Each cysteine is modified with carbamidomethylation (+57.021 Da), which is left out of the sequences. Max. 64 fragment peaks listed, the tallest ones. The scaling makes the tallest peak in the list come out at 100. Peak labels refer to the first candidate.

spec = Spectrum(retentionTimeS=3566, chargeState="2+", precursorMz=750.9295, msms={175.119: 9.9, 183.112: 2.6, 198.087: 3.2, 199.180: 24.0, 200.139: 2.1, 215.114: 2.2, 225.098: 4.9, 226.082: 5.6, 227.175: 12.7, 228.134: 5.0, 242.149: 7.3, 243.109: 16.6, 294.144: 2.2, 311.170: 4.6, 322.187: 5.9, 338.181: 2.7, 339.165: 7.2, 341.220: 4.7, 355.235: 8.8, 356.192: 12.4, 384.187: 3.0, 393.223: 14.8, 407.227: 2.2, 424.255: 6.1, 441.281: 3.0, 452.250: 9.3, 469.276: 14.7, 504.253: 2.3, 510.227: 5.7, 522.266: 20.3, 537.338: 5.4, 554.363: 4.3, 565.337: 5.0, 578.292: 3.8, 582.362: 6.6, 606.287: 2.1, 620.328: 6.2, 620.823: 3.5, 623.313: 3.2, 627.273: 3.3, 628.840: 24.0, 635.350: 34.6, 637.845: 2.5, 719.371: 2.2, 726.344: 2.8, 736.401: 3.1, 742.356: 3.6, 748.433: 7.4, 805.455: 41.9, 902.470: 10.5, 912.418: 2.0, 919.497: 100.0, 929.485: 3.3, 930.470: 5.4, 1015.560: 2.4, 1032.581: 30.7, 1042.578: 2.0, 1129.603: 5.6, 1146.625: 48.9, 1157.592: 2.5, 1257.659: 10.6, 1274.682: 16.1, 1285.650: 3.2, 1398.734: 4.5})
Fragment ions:
175.119 y1
322.187 y2
393.223 y3
522.266 y4
635.350 y5
748.433 y6
805.455 y7
919.497 y8
1032.581 y9
1146.625 y10
1274.682 y11
637.845 y11^2+
227.175 b2
355.235 b3
469.276 b4
582.362 b5
504.253 y4-18
902.470 y8-17
1015.560 y9-17
1129.603 y10-17
1257.659 y11-17
628.840 y11-18^2+
452.250 b4-17
565.337 b5-17
736.401 b7-17
199.180 a2
441.281 a4
554.363 a5
200.139 internal NI-28
215.114 internal QN-28
228.134 internal NI
242.149 internal LQ
243.109 internal QN
356.192 internal LQN
Likeliest peptide: LLQNINGIIEAFR (confidence 0.99)
Formula: C68H113N19O19
Calculated mass: 1499.8460 Da
Error: -1.0 ppm
Observed mass: 1499.844 Da
Order not shown by the fragments: none

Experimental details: The sample material stems from Homo sapiens. Which fragmentation method? HCD.